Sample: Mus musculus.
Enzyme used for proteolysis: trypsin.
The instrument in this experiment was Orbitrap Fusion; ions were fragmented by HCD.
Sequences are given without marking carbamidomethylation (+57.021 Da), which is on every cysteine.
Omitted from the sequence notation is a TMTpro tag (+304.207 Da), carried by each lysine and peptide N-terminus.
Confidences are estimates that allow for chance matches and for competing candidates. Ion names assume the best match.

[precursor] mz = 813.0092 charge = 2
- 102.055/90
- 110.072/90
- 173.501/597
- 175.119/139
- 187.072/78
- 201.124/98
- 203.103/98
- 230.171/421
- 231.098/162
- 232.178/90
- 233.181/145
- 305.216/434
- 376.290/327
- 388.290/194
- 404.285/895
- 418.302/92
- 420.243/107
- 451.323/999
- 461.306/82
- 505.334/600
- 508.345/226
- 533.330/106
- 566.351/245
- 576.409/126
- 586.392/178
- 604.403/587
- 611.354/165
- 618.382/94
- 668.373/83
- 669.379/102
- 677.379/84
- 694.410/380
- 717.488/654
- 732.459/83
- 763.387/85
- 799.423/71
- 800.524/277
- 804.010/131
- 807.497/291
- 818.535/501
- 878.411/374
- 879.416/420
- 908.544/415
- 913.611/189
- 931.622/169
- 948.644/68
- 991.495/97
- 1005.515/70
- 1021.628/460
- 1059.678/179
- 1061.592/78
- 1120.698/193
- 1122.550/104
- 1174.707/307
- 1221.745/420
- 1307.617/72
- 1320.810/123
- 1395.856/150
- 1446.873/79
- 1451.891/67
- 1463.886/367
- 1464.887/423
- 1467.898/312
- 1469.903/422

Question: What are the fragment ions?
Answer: 451.323: y1 +K; 566.351: y2 +D; 694.410: y3 +Q; 807.497: y4 +L; 908.544: y5 +T; 1021.628: y6 +L; 1120.698: y7 +V; 1221.745: y8 +T; 404.285: b1 +V; 505.334: b2 +T; 604.403: b3 +V; 717.488: b4 +L; 818.535: b5 +T; 931.622: b6 +L; 1059.678: b7 +Q; 1174.707: b8 +D; 677.379: y3-NH3; 586.392: b3-H2O; 800.524: b5-H2O; 913.611: b6-H2O; 376.290: a1; 576.409: a3; 804.010: precursor-H2O(2+); 201.124: int. TV; 305.216: tag ion

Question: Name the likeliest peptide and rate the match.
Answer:
1. VTVLTLQDK | 99%

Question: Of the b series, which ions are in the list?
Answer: b1, b2, b3, b4, b5, b6, b7 and b8.

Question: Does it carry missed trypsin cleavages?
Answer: Missed cleavages: none.